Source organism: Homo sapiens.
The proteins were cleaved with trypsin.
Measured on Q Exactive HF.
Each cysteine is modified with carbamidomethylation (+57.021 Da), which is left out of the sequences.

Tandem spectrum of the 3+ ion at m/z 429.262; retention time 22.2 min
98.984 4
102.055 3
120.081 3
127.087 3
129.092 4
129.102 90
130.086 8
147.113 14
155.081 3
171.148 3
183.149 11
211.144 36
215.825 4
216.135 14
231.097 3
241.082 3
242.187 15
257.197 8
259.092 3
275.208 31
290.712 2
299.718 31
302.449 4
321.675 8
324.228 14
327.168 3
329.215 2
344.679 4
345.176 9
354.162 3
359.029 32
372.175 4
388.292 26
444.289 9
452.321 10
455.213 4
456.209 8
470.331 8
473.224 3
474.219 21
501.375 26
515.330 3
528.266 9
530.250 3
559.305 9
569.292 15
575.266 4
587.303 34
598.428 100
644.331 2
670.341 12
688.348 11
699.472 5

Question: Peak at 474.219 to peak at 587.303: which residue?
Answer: The gap comes to 113.084. The residue that fits is leucine or isoleucine (L/I), residue mass 113.084.

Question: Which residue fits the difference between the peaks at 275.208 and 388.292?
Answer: The two peaks differ by 113.084; this matches leucine or isoleucine (L/I), residue mass 113.084.

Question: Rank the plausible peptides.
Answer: SKEQ(+0.98)LTPLIKK (secure)

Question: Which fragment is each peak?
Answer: 102.06 imm(E) | 129.10 y1-H2O | 130.09 y1-NH3 | 147.11 y1 | 183.15 PL-CO internal | 211.14 PL internal | 216.14 b2 | 231.10 EQ(+0.98)-CO internal | 241.08 EQ(+0.98)-H2O internal | 242.19 IK internal | 257.20 y2-H2O | 259.09 EQ(+0.98) internal | 275.21 y2 | 299.72 y5++ | 324.23 PLI internal | 327.17 b3-H2O | 344.68 b6++ | 345.18 b3 | 372.18 EQ(+0.98)L internal | 388.29 y3 | 452.32 PLIK internal | 456.21 b4-H2O | 473.22 EQ(+0.98)LT internal | 474.22 b4 | 501.38 y4 | 559.31 a5 | 569.29 b5-H2O | 587.30 b5 | 598.43 y5 | 670.34 b6-H2O | 688.35 b6 | 699.47 y6

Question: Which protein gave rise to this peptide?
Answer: Apolipoprotein A-II (APOA2, P02652), residues 68 to 78.

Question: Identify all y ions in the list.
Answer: y1, y2, y3, y4, y5 and y6.

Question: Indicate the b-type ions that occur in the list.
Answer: b2, b3, b4, b5 and b6.